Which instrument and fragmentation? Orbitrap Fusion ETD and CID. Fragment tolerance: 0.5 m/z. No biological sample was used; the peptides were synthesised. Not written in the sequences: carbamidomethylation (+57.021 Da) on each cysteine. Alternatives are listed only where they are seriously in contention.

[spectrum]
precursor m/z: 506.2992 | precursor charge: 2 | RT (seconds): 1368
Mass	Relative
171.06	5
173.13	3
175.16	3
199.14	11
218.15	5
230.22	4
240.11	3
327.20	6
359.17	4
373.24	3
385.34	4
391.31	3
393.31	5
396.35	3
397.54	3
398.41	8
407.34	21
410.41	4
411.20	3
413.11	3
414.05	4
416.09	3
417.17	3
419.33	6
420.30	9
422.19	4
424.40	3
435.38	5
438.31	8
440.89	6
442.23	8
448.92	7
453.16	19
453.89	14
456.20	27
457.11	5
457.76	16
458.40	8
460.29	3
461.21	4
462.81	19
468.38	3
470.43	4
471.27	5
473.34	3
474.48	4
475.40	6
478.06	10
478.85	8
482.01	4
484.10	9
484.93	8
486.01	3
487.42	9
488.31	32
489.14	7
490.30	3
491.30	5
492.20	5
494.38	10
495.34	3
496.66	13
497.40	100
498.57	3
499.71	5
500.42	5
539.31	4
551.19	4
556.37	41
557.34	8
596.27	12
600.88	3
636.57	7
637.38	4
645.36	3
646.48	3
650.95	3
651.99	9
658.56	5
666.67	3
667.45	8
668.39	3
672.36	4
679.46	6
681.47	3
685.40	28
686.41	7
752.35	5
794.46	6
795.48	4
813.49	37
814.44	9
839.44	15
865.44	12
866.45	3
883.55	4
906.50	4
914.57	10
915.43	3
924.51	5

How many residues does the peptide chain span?
It has 9 residues.

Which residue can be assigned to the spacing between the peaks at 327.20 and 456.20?
Between the peaks lies a gap of 129.00, matching glutamate (E), for which the residue mass is 129.04.

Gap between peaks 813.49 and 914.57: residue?
Observed difference: 101.08. Matching residue: threonine (T). Residue mass: 101.05.

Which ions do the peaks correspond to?
497.40 -> precursor-18(2+), 556.37 -> y(5), 813.49 -> y(7), 685.40 -> y(6), 456.20 -> b(4), 407.34 -> y(7)(2+), 457.76 -> y(8)(2+), 865.44 -> b(8), 199.14 -> b(2), 914.57 -> y(8), 814.44 -> y(7)+i, 442.23 -> y(4)-17, 438.31 -> b(4)-18, 557.34 -> y(5)+i, 686.41 -> y(6)+i, 327.20 -> b(3), 794.46 -> b(7), 171.06 -> a(2), 457.11 -> b(4)+i, 218.15 -> y(2), 539.31 -> y(5)-17, 866.45 -> b(8)+i, 915.43 -> y(8)+i

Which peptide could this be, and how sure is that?
1) PTKEPQIAK | 0.99

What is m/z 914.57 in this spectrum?
The peak at m/z 914.57 is the ion y(8), which here means the last 8 residues (TKEPQIAK), charge 1+.